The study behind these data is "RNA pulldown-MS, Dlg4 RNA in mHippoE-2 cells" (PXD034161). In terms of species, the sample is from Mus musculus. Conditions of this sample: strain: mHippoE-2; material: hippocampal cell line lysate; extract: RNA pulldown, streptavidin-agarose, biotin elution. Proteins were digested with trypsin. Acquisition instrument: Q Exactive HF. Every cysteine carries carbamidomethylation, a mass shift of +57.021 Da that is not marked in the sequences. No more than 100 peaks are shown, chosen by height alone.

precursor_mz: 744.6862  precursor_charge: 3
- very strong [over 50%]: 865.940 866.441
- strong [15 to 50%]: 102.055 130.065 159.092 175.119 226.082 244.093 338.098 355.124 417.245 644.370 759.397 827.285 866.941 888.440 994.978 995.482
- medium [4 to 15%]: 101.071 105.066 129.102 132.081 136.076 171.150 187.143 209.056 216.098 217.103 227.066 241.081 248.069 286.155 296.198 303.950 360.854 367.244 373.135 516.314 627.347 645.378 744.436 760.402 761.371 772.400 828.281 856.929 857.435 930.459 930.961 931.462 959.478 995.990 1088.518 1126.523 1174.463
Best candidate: ENQ[Deamidated]EPLRFEEAEDQVLER
ID confidence: 90%
Modifications: deamidation on Q3; Precursor mass error: +1.1 ppm; Matched intensity: 73%; Protein: Nestin (Nes, Q6P5H2); Stretches of unproven order: E1-N2, P5-E9, L16-E17
What each peak is:
175.119,y1
417.245,y3
516.314,y4
644.370,y5
759.397,y6
888.440,y7
959.478,y8
1088.518,y9
865.940,y14 2+
930.459,y15 2+
994.978,y16 2+
244.093,b2
373.135,b3
286.155,y2-H2O
627.347,y5-NH3
856.929,y14-H2O 2+
226.082,b2-H2O
227.066,b2-NH3
355.124,b3-H2O
1126.523,b9-H2O
102.055,a1
216.098,a2
367.244,internal-PLR
772.400,internal-PLRFEE
101.071,Imm-Q
645.378,y5 isotope
760.402,y6 isotope
857.435,y14-H2O 2+ isotope
866.441,y14 2+ isotope
866.941,y14 2+ 2nd isotope
930.961,y15 2+ isotope
931.462,y15 2+ 2nd isotope
995.482,y16 2+ isotope
995.990,y16 2+ 2nd isotope